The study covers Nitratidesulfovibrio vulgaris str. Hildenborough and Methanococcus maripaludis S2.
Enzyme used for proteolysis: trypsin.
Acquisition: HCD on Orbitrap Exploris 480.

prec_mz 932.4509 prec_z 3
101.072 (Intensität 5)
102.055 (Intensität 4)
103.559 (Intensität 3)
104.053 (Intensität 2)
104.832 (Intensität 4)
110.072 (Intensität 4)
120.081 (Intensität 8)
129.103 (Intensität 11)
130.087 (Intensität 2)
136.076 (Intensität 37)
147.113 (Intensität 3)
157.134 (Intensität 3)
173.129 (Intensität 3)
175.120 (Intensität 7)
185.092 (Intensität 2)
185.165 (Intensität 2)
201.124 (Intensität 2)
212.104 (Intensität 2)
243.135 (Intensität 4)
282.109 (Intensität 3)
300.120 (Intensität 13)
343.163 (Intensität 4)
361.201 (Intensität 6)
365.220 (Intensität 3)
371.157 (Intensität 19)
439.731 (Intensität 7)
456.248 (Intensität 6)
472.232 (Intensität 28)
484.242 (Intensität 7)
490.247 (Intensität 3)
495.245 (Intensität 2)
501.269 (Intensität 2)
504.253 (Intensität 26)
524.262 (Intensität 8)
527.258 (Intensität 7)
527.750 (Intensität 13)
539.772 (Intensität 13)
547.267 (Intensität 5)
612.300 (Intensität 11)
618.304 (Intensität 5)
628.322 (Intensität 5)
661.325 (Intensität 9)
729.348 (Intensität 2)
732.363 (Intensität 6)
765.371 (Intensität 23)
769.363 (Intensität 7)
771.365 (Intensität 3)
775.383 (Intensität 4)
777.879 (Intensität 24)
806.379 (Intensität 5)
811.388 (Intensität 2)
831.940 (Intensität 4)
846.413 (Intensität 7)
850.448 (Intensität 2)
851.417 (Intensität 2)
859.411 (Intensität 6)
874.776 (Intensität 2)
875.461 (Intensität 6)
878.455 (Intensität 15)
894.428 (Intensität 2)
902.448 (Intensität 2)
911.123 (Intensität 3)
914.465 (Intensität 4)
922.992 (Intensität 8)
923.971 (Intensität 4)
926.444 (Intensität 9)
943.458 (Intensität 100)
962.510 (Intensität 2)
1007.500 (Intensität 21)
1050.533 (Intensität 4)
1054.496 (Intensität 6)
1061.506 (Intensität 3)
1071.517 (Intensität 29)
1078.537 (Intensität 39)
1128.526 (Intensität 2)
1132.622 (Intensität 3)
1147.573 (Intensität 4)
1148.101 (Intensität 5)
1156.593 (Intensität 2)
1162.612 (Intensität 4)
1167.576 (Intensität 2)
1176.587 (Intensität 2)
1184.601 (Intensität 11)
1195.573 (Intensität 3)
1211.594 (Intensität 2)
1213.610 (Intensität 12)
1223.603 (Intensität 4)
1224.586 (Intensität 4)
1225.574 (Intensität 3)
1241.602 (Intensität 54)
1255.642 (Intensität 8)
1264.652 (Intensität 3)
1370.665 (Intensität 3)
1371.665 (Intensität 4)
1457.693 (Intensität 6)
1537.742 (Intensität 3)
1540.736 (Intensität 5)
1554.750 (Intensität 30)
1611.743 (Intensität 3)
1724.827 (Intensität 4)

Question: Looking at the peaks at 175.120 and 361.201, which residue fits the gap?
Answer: The residue mass of tryptophan (W) is 186.079, which matches the gap of 186.081.

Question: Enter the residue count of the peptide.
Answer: Peptide length = 23 residues.

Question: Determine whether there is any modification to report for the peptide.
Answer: None.

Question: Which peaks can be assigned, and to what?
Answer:
- y1 +R, 175.120
- y2 +W, 361.201
- y3 +Y, 524.262
- y4 +H, 661.325
- y5 +A, 732.363
- y7 +PN, 943.458
- y7++, 472.232
- y8 +Q, 1071.517
- y9 +L, 1184.601
- y10 +A, 1255.642
- y10++, 628.322
- y11 +D, 1370.665
- y12 +S, 1457.693
- y12++, 729.348
- y13 +P, 1554.750
- y13++, 777.879
- y14++ +Y, 859.411
- b4, 547.267
- b5 +A, 618.304
- b6 +F, 765.371
- b7 +I, 878.455
- b7++, 439.731
- b8 +E, 1007.500
- b8++, 504.253
- b9 +A, 1078.537
- b9++, 539.772
- b10 +Y, 1241.602
- b14, 1611.743
- b14++, 806.379
- b15 +L, 1724.827
- y8-NH3, 1054.496
- y8-NH3++, 527.750
- y9-NH3, 1167.576
- y13-NH3++, 769.363
- b8-H2O++, 495.245
- b9-NH3, 1061.506
- b10-H2O++, 612.300
- a1, 101.072
- a10, 1213.610
- precursor-H2O+++, 926.444
- int(PS), 185.092
- int(PN), 212.104
- int(IE), 243.135
- int(PSD-H2O), 282.109
- int(PSD), 300.120
- int(PSDA), 371.157
- int(PSDAL), 484.242
- int(RFDA), 490.247
- imm. E, 102.055
- imm. H, 110.072
- imm. F, 120.081
- imm. Y, 136.076
- y11 isotope, 1371.665

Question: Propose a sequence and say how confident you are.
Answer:
* QRFDAFIEAYPSDALQPNAHYWR [confident]